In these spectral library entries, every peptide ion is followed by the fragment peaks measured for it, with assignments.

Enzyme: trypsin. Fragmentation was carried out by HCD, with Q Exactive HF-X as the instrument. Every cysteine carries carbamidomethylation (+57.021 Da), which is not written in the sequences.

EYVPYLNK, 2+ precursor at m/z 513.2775
<pre>
m/z 102.057 (I=3) <a1>
m/z 104.055 (I=2)
m/z 110.073 (I=2)
m/z 120.083 (I=5)
m/z 129.104 (I=16) <y1-H2O>
m/z 130.089 (I=5) <y1-NH3>
m/z 136.078 (I=17) <imm. Y>
m/z 147.115 (I=12) <y1>
m/z 155.120 (I=3)
m/z 157.136 (I=9)
m/z 169.136 (I=2) <int VP-CO>
m/z 173.131 (I=8)
m/z 183.115 (I=3)
m/z 185.131 (I=2)
m/z 197.131 (I=2) <int VP>
m/z 200.142 (I=7) <int LN-CO>
m/z 201.127 (I=7)
m/z 202.089 (I=2)
m/z 212.107 (I=2)
m/z 226.122 (I=5)
m/z 227.106 (I=3)
m/z 228.138 (I=2) <int LN>
m/z 233.132 (I=13) <int PY-CO>
m/z 235.148 (I=2)
m/z 243.150 (I=3) <y2-H2O>
m/z 244.133 (I=5) <y2-NH3>
m/z 247.112 (I=22)
m/z 249.164 (I=2) <int YL-CO>
m/z 261.127 (I=23) <int PY>
m/z 261.160 (I=28) <y2>
m/z 265.122 (I=62) <a2>
m/z 275.107 (I=15) <b2-H2O>
m/z 277.159 (I=2) <int YL>
m/z 284.165 (I=3)
m/z 293.118 (I=37) <b2>
m/z 300.165 (I=2)
m/z 300.915 (I=2)
m/z 300.959 (I=3)
m/z 317.686 (I=42) <y5²⁺>
m/z 326.669 (I=4)
m/z 346.181 (I=6)
m/z 367.224 (I=2) <y6²⁺>
m/z 374.204 (I=3)
m/z 374.254 (I=18)
m/z 375.174 (I=2)
m/z 375.247 (I=2)
m/z 425.227 (I=2)
m/z 460.263 (I=2)
m/z 488.258 (I=9) <int PYLN>
m/z 489.244 (I=7) <b4>
m/z 506.271 (I=5)
m/z 537.311 (I=16) <y4>
m/z 574.300 (I=2)
m/z 616.358 (I=4)
m/z 617.342 (I=6) <y5-NH3>
m/z 623.326 (I=2)
m/z 634.366 (I=100) <y5>
m/z 651.325 (I=6)
m/z 652.329 (I=13)
m/z 723.367 (I=3)
m/z 733.435 (I=14) <y6>
m/z 824.414 (I=6)
m/z 842.418 (I=5)
m/z 911.448 (I=7)
</pre>
ID confidence: 99%

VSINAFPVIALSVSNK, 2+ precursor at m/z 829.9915
<pre>
m/z 114.177 (I=4)
m/z 120.083 (I=8) <imm. F>
m/z 129.104 (I=3) <y1-H2O>
m/z 147.115 (I=3) <y1>
m/z 159.115 (I=3) <a2>
m/z 185.131 (I=7)
m/z 186.090 (I=6) <int NA>
m/z 187.110 (I=9) <b2>
m/z 197.131 (I=3) <int PV>
m/z 201.126 (I=3) <int SI>
m/z 228.138 (I=8) <int IN>
m/z 261.161 (I=3) <y2>
m/z 282.185 (I=11) <b3-H2O>
m/z 285.160 (I=4)
m/z 298.217 (I=4)
m/z 299.176 (I=10) <int INA>
m/z 300.935 (I=4)
m/z 310.217 (I=4) <int PVI>
m/z 315.171 (I=9) <int SIN>
m/z 333.160 (I=12) <int NAF>
m/z 348.193 (I=5) <y3>
m/z 354.182 (I=6)
m/z 368.198 (I=13)
m/z 372.193 (I=3)
m/z 381.255 (I=6) <int PVIA>
m/z 386.207 (I=14) <int SINA>
m/z 397.214 (I=3) <b4-NH3>
m/z 401.222 (I=4)
m/z 414.241 (I=4) <b4>
m/z 432.230 (I=4)
m/z 440.257 (I=5)
m/z 447.264 (I=4) <y4>
m/z 457.283 (I=3) <a5>
m/z 467.267 (I=6) <b5-H2O>
m/z 468.251 (I=5) <b5-NH3>
m/z 473.314 (I=3)
m/z 485.279 (I=9) <b5>
m/z 488.258 (I=3)
m/z 494.340 (I=5) <int PVIAL>
m/z 498.242 (I=4)
m/z 501.249 (I=6)
m/z 515.267 (I=10)
m/z 519.257 (I=3)
m/z 533.278 (I=3)
m/z 534.296 (I=13) <y5>
m/z 549.350 (I=4)
m/z 581.372 (I=3) <int PVIALS>
m/z 587.328 (I=7)
m/z 614.340 (I=5) <b6-H2O>
m/z 615.328 (I=3) <b6-NH3>
m/z 632.350 (I=5) <b6>
m/z 647.381 (I=7) <y6>
m/z 662.433 (I=4)
m/z 718.418 (I=11) <y7>
m/z 930.572 (I=3) <y9>
m/z 946.515 (I=7)
m/z 1009.616 (I=3) <y10-H2O>
m/z 1010.613 (I=3) <y10-H2O+i>
m/z 1027.629 (I=100) <y10>
m/z 1059.588 (I=3)
m/z 1174.700 (I=27) <y11>
m/z 1245.740 (I=9) <y12>
m/z 1289.690 (I=3)
m/z 1359.781 (I=11) <y13>
</pre>
ID confidence: 99%